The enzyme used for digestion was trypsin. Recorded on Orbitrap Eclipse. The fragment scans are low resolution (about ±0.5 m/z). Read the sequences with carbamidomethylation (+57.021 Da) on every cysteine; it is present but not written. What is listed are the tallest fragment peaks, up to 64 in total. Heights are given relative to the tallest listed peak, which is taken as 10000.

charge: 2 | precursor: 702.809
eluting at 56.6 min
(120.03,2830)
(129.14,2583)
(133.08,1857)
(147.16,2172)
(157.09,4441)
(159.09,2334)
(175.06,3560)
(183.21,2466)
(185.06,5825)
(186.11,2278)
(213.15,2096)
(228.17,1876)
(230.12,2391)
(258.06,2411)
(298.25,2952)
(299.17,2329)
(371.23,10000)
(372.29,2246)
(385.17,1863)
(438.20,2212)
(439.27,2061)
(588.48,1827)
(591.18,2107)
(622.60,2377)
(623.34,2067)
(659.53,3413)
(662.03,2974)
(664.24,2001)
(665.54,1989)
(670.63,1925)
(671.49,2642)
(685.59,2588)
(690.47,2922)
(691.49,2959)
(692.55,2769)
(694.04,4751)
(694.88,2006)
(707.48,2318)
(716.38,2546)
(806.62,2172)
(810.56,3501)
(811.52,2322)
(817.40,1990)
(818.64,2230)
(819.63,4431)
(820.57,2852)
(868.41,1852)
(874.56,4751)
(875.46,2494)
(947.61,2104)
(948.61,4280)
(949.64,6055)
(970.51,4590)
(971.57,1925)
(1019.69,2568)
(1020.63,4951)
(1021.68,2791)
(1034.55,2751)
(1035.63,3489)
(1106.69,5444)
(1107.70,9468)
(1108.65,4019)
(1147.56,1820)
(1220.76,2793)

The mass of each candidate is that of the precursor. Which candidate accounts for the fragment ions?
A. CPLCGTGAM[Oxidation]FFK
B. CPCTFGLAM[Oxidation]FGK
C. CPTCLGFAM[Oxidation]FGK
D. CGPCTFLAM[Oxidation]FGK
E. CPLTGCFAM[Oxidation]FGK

Choose A, CPLCGTGAM[Oxidation]FFK.

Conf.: 99%
Marked peaks:
147.16: y1
659.53: y5
716.38: y6
874.56: y8
1034.55: y9
1147.56: y10
258.06: b2
371.23: b3
129.14: y1-H2O
671.49: b6-H2O
133.08: a1
230.12: a2
588.48: y4 or b5
817.40: b8 or y7
694.04: p-H2O++
120.03: immonium F
372.29: b3 13C
875.46: y8 13C